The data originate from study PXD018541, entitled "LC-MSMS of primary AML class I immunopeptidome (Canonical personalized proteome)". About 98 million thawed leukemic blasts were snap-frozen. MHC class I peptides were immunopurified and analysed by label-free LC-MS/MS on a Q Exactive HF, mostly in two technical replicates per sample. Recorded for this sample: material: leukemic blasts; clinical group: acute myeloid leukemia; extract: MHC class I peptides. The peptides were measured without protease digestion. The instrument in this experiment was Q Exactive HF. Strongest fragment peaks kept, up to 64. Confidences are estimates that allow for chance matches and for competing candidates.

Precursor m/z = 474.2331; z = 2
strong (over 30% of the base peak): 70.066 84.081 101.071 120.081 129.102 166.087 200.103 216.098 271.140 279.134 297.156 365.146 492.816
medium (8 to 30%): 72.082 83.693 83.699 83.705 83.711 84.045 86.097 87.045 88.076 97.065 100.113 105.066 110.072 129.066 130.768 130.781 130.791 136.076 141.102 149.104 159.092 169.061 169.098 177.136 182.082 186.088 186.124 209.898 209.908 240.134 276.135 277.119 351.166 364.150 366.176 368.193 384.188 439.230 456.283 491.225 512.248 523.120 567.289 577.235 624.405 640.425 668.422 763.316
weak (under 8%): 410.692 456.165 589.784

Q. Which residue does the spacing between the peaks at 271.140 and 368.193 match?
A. A difference of 97.053 is observed; it matches proline (P), residue mass 97.053.

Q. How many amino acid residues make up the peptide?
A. Residues: 9.

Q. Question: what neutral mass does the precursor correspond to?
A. Computed: 946.452 Da. Method: (m/z − 1.00728) × 2.

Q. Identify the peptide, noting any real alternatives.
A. AQAPAQSQF
How sure: high

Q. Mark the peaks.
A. 200.103 is b2; 166.087 is y1; 297.156 is QAP internal; 120.081 is imm(F); 70.066 is imm(P); 101.071 is imm(Q); 271.140 is b3; 84.045 is imm(Q-NH3); 368.193 is b4; 277.119 is y2-NH3; 567.289 is b6; 439.230 is b5; 276.135 is y2-H2O; 364.150 is y3-NH3; 351.166 is b4-NH3; 240.134 is APA internal; 491.225 is y4-H2O; 512.248 is PAQSQ internal; 384.188 is PAQS internal